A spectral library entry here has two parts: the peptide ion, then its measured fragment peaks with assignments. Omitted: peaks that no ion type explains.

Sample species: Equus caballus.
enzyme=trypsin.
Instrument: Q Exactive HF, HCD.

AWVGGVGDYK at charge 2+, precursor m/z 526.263
129.102 64 y1-H2O
130.086 19 y1-NH3
136.076 53 Imm-Y
147.113 26 y1
159.092 19 Imm-W
214.119 10 int(VGG)
230.129 67 a2
258.124 100 b2
272.124 15 int(VGD)
282.145 11 y5-H2O^2+
310.176 51 y2
482.222 23 y4
638.313 19 y6
695.335 77 y7
794.403 63 y8
Confidence in the match: 99%

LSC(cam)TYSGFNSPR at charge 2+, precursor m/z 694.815
120.081 11 Imm-F
133.043 33 Imm-C(cam)
136.076 29 Imm-Y
158.092 6 y1-NH3
173.129 20 a2
175.119 24 y1
201.124 25 b2
234.091 12 int(C(cam)T-CO)
244.074 5 int(C(cam)T-H2O)
248.071 10 int(SC(cam))
255.146 12 y2-NH3
262.086 14 int(C(cam)T)
272.172 19 y2
343.144 21 b3-H2O
359.203 11 y3
473.247 14 y4
505.739 8 y9-H2O^2+
620.319 12 y5
677.337 53 y6
747.345 7 y7-NH3
764.368 100 y7
910.411 6 y8-NH3
927.431 79 y8
1028.480 58 y9
1188.509 16 y10
1275.541 9 y11
Confidence in the match: 99%